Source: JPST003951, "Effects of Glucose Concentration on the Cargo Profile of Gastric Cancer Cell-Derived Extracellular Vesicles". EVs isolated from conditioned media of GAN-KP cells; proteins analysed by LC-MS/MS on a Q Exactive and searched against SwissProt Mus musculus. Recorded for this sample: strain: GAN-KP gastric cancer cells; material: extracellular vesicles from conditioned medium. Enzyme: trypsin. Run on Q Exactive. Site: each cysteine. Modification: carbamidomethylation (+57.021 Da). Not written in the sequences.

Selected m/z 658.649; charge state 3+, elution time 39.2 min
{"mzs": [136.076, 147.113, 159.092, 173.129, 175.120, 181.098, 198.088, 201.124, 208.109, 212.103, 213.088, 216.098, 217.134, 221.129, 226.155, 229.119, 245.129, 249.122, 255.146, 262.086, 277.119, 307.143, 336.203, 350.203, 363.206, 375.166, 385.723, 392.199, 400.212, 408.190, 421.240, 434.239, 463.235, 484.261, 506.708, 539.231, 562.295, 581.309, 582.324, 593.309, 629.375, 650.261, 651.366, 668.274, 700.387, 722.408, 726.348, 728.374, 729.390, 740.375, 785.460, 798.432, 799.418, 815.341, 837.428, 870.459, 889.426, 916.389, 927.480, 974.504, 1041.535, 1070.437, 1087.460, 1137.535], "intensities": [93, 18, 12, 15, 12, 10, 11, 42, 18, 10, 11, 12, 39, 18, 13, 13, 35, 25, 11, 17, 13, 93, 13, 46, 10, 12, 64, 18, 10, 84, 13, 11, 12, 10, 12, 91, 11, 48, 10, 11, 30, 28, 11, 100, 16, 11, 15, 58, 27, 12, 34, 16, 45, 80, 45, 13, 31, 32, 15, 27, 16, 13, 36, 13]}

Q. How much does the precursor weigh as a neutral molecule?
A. Take the m/z, subtract 1.00728, multiply what remains by 3, and you get 1972.925 Da.

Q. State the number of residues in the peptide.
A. Its length is 17 residues.

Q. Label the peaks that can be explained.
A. 147.11 -> y1+ | 198.09 -> internal NT-H2O | 208.11 -> b2-H2O+ | 216.10 -> internal NT | 217.13 -> b4-H2O++ | 221.13 -> internal TF-CO | 226.16 -> internal PK | 245.13 -> internal PF | 249.12 -> internal TF | 262.09 -> internal TC | 277.12 -> internal FE | 307.14 -> y2+ | 336.20 -> b3-H2O+ | 392.20 -> internal PFF | 400.21 -> b7-NH3++ | 408.19 -> y3+ | 434.24 -> b4-NH3+ | 463.24 -> internal PFFA | 539.23 -> y4+ | 581.31 -> b5-NH3+ | 650.26 -> y5-H2O+ | 668.27 -> y5+ | 728.37 -> b6-NH3+ | 798.43 -> b7-H2O+ | 799.42 -> b7-NH3+ | 815.34 -> y6+ | 916.39 -> y7+ | 927.48 -> b9-NH3+ | 1087.46 -> y9+

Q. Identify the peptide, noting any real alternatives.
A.
1. QPKPFFAAGNTFEMTCK, 99%

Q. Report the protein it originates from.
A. Prostaglandin F2 receptor negative regulator (Ptgfrn, Q9WV91), residues 556 to 572.